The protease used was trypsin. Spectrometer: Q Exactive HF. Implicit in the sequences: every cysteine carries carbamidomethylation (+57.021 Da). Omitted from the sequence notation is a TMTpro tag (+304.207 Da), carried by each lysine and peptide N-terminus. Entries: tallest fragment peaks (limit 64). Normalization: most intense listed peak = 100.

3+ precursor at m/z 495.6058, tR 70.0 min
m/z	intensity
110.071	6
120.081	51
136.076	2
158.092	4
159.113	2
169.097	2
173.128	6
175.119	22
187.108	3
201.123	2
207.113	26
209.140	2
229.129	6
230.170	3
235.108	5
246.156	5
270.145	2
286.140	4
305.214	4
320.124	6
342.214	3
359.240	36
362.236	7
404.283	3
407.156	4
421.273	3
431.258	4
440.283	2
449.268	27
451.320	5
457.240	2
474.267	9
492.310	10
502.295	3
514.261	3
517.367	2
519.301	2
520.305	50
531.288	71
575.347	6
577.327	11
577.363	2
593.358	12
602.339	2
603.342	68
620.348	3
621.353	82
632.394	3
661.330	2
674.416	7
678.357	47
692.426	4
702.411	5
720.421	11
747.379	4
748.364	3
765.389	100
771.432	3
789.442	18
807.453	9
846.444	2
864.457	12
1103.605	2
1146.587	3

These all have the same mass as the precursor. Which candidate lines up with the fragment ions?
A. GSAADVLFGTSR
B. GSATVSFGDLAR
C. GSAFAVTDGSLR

GSATVSFGDLAR, choice B.

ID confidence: very strong, 99%
Identified fragments:
mz,ion
765.39,y7
621.35,b4
531.29,y5
603.34,b4-H2O
120.08,immonium F
520.31,b3
678.36,y6
359.24,y3
449.27,b2
207.11,int. SF-CO
175.12,y1
789.44,b6-H2O
864.46,y8
593.36,a4
720.42,b5
492.31,a3
474.27,y4
807.45,b6
362.24,b1
320.12,int. FGD
229.13,y2-NH3
173.13,int. TV-CO
702.41,b5-H2O
235.11,int. SF
246.16,y2
158.09,y1-NH3
286.14,int. GDL
431.26,b2-H2O
407.16,int. SFGD
747.38,y7-H2O
692.43,a5
305.21,whole tag
502.30,b3-H2O
748.36,y7-NH3
342.21,y3-NH3
514.26,y5-NH3
421.27,a2
187.11,int. VS
457.24,y4-NH3
159.11,int. VS-CO
661.33,y6-NH3
201.12,int. TV
169.10,int. VS-H2O
846.44,y8-H2O